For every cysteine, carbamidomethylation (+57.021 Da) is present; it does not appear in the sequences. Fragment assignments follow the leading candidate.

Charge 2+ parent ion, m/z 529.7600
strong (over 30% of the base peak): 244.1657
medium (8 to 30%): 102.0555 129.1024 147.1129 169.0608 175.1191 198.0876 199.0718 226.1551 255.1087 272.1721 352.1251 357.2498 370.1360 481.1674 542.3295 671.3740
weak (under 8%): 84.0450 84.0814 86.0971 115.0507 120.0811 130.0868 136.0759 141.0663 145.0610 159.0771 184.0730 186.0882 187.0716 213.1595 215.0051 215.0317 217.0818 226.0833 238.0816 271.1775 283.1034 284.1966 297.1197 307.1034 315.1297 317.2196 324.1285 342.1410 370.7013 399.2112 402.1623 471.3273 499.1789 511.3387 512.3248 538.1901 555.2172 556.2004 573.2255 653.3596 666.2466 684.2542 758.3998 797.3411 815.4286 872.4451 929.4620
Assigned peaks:
m/z 147.1129: y1
m/z 244.1657: y2
m/z 357.2498: y3
m/z 542.3295: y5
m/z 671.3740: y6
m/z 758.3998: y7
m/z 815.4286: y8
m/z 872.4451: y9
m/z 929.4620: y10
m/z 187.0716: b2
m/z 129.1024: y1-H2O
m/z 130.0868: y1-NH3
m/z 226.1551: y2-H2O
m/z 653.3596: y6-H2O
m/z 370.7013: y7-H2O 2+
m/z 399.2112: y8-H2O 2+
m/z 169.0608: b2-H2O
m/z 226.0833: b3-H2O
m/z 283.1034: b4-H2O
m/z 370.1360: b5-H2O
m/z 499.1789: b6-H2O
m/z 556.2004: b7-H2O
m/z 684.2542: b8-H2O
m/z 797.3411: b9-H2O
m/z 102.0555: a1
m/z 159.0771: a2
m/z 115.0507: internal-GG
m/z 145.0610: internal-GS
m/z 186.0882: internal-GQ
m/z 199.0718: internal-SE-H2O
m/z 217.0818: internal-SE
m/z 297.1197: internal-EGQ-H2O
m/z 315.1297: internal-EGQ
m/z 402.1623: internal-SEGQ
m/z 84.0450: imm(E-H2O)
m/z 84.0814: imm(K-NH3)
m/z 86.0971: imm(L/I)
First choice: EGGGSEGQIPK
Chance of being right: 99%
Matched intensity: 71% | Bond coverage: 9 of 10 | From protein: pyridoxal 5'-phosphate synthase (glutamine hydrolyzing) (Esi_0185_0038, D7FP46) | Organism: Ectocarpus siliculosus | Measured neutral mass: 1057.505 Da

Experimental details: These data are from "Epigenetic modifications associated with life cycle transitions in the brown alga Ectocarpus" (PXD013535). The sample comes from Ectocarpus siliculosus. Conditions of this sample: strain: Ec32; material: histones from isolated nuclei; extract: acid-extracted histones, SDS-PAGE gel band, protease digest. Digest: trypsin. Note that the data were acquired on Q Exactive HF-X with HCD fragmentation.